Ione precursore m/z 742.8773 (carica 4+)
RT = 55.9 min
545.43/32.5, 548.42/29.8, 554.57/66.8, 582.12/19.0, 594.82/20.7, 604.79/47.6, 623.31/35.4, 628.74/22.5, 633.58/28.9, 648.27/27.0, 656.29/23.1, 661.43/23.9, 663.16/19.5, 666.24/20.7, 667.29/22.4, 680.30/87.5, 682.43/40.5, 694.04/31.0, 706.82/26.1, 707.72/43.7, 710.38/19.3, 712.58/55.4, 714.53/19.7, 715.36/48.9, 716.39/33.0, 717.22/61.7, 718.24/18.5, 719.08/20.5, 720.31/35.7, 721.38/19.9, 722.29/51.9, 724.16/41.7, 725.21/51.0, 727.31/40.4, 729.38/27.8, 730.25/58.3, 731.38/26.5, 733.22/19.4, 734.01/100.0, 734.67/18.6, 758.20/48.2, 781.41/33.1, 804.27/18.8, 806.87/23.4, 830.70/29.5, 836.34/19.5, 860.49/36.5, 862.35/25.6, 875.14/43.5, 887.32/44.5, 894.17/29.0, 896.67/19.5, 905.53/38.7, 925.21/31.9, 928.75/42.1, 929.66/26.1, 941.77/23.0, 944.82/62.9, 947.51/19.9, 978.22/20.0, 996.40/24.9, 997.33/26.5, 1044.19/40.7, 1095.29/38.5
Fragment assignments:
y6	623.31
y7	680.30
y8	781.41
b11^2	604.79
b12^2	661.43
b16^2	862.35
b17^2	905.53
b19^2	1044.19
y10 or b9	996.40
Peptide: RGVVEPGDWVILTKGDSYNTTGGTNGM[Oxidation]K (confidence 0.99)
PTMs: oxidation on M27 | Calculated mass: 2967.4396 Da | Matched intensity: 16% | Bonds covered: 8 of 27 | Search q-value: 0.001

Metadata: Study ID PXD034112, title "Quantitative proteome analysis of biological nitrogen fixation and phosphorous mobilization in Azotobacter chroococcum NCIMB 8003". Sample conditions: organism: Azotobacter chroococcum; strain: NCIMB 8003; material: cells. Proteins were subjected to digestion with trypsin. Recorded with CID fragmentation (instrument: Orbitrap Fusion). Fragment masses are of low resolution, good to about 0.5 m/z.